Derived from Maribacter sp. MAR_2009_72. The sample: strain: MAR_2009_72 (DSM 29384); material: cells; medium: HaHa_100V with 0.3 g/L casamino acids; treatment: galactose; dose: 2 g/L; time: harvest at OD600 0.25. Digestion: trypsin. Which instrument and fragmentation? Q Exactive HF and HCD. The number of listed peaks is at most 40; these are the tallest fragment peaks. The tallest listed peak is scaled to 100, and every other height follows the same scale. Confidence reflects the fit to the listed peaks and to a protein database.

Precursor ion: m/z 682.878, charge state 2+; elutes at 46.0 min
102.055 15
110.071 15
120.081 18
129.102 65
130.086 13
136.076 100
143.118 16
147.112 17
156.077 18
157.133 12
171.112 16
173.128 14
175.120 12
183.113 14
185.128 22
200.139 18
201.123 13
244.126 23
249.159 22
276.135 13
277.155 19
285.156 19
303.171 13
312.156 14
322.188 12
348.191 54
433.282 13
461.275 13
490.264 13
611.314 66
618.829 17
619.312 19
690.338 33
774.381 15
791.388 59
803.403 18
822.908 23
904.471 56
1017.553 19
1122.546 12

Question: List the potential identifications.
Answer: LAYLLTAENQTK
Confidence: confident

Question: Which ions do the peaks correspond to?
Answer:
147.11	y1
490.26	y4
690.34	y6
791.39	y7
904.47	y8
1017.55	y9
185.13	b2
348.19	b3
461.28	b4
129.10	y1-H2O
130.09	y1-NH3
157.13	a2
433.28	a4
249.16	internal YL-CO
277.16	internal YL
102.06	immonium E
136.08	immonium Y

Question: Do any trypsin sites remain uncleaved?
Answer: There are none.

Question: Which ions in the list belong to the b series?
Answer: b2, b3 and b4.

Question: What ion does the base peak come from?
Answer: Assignment for m/z 136.076: immonium Y, i.e. the immonium ion of tyrosine.